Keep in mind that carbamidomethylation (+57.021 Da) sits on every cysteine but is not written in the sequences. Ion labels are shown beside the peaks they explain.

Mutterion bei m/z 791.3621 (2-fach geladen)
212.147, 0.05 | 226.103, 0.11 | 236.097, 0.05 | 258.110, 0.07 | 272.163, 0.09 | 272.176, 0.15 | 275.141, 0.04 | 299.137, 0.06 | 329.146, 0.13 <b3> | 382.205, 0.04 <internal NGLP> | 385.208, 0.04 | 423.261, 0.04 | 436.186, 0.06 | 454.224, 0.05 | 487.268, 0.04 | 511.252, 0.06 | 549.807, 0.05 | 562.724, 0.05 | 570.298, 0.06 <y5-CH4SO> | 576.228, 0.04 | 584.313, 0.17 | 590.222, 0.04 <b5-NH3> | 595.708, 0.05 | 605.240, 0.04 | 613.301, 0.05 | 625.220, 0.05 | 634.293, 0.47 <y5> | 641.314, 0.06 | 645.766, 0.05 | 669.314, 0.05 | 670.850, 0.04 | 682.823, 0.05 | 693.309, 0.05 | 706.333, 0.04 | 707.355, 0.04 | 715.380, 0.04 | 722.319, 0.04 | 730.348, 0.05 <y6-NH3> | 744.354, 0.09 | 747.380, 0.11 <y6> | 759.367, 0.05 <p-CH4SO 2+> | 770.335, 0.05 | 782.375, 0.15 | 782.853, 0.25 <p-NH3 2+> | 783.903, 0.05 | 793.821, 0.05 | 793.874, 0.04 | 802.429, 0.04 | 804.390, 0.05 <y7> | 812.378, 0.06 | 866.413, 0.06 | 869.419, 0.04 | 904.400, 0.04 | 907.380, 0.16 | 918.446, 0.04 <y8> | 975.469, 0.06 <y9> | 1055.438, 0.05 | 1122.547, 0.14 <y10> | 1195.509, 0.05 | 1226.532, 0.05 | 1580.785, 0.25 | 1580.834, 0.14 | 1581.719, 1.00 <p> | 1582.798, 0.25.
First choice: AEQMFGNGLPM[Oxidation]NTR
Reliability: high
Modifications: oxidation on M11
Explained intensity: 42%
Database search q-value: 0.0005
From protein: Phosphate acetyltransferase (Amuc_1428, B2UKX7)
Protein's organism: Akkermansia muciniphila
Precursor neutral mass: 1580.710 Da
Stretches of unproven order: A1-Q3, P10-R14

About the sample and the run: Organism(s): Akkermansia muciniphila ATCC BAA-835. Recorded for this sample: strain: ATCC BAA-835; treatment: monoculture; medium: BHI base medium; material: cell pellet; time: 24 h. Digested with trypsin. Mass spectrometer: timsTOF Pro.